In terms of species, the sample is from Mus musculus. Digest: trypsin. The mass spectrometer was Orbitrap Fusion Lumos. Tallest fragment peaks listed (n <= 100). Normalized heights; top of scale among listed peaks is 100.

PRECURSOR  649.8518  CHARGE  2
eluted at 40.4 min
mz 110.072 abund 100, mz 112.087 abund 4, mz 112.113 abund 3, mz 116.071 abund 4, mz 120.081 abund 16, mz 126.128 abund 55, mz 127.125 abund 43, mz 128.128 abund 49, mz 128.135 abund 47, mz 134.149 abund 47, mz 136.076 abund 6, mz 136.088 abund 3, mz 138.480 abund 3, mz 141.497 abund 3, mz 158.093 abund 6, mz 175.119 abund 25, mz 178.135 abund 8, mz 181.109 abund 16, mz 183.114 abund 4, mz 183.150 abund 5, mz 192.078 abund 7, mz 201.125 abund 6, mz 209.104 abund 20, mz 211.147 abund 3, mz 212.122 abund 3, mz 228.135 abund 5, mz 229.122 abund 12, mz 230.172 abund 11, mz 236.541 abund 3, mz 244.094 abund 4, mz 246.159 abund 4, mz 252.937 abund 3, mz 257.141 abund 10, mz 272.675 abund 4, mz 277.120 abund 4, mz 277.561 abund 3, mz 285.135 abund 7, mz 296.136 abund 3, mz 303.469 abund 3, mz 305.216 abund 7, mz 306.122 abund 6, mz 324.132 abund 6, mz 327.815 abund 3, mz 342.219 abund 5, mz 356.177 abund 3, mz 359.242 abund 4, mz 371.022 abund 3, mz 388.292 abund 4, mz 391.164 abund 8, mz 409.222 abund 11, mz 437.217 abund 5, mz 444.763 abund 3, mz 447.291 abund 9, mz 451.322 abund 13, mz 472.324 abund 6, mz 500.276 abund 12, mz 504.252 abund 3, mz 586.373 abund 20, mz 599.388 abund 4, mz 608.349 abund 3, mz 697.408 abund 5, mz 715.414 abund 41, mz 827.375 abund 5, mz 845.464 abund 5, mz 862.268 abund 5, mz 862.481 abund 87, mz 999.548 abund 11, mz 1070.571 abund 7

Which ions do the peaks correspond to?
imm. H = 110.072, imm. R-17 = 112.087, imm. F = 120.081, y(1)-17 = 158.093, y(1) = 175.119, internal AH-28 = 181.109, a(2) = 201.125, internal AH = 209.104, internal NL = 228.135, b(2) = 229.122, internal EN = 244.094, y(2) = 246.159, internal HF-28 = 257.141, internal FE = 277.120, internal HF = 285.135, internal DAH = 324.132, y(3)-17 = 342.219, y(3) = 359.242, internal FEN = 391.164, a(4) = 409.222, b(4) = 437.217, y(4) = 472.324, y(8)^2 = 500.276, internal FENL = 504.252, y(5) = 586.373, y(6)-18 = 697.408, y(6) = 715.414, b(7) = 827.375, y(7)-17 = 845.464, y(7) = 862.481, y(8) = 999.548, y(9) = 1070.571

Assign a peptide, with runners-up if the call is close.
LDAHFENLLAR
Assignment confidence: very strong